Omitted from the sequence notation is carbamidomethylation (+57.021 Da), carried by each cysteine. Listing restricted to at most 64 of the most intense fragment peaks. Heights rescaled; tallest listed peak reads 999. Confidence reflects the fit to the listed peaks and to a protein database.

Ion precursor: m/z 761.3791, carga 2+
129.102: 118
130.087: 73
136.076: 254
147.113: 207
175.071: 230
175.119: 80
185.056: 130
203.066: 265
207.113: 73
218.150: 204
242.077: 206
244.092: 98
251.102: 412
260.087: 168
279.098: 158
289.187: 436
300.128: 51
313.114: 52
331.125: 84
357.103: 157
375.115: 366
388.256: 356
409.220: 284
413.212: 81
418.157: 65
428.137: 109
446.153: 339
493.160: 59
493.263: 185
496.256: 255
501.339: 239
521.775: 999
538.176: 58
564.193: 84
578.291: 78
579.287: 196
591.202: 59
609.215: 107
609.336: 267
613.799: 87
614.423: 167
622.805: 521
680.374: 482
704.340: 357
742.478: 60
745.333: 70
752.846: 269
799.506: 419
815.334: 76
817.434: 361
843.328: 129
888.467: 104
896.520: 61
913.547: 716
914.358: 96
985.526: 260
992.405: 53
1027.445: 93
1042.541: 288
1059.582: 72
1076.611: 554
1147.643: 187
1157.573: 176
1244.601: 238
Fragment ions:
| m/z | ion |
|---|---|
| 129.10 | y1-H2O |
| 130.09 | y1-NH3 |
| 136.08 | immonium Y |
| 147.11 | y1 |
| 175.07 | a2 |
| 185.06 | b2-H2O |
| 203.07 | b2 |
| 218.15 | y2 |
| 242.08 | b3-H2O |
| 244.09 | int. GDA |
| 260.09 | b3 |
| 289.19 | y3 |
| 300.13 | int. NGQ |
| 331.13 | int. SGDA |
| 357.10 | b4-H2O |
| 375.12 | b4 |
| 388.26 | y4 |
| 413.21 | int. NGQI |
| 418.16 | a5 |
| 428.14 | b5-H2O |
| 446.15 | b5 |
| 501.34 | y5 |
| 591.20 | b6-H2O |
| 609.22 | b6 |
| 614.42 | y6 |
| 742.48 | y7 |
| 799.51 | y8 |
| 896.52 | y9-NH3 |
| 913.55 | y9 |
| 1059.58 | y10-NH3 |
| 1076.61 | y10 |
| 1147.64 | y11 |
Matches:
#1 DSGDAYNGQIIVAAK (confidence 99%)
Modifications: none
Error: -2.3 ppm
Explained intensity: 49%
Backbone bonds with an ion: 13 of 14
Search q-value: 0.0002
Protein: DNA, SC023 (AO090023000696, Q2UGV4)
Species: Aspergillus oryzae
Order not fixed by the main ion series: D1-S2

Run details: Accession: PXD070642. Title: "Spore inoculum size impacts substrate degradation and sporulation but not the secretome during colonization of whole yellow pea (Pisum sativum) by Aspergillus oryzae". Organisms in this study: Lathyrus oleraceus and Aspergillus oryzae RIB40. Protein cleavage by trypsin. Instrument of acquisition: Orbitrap Exploris 480.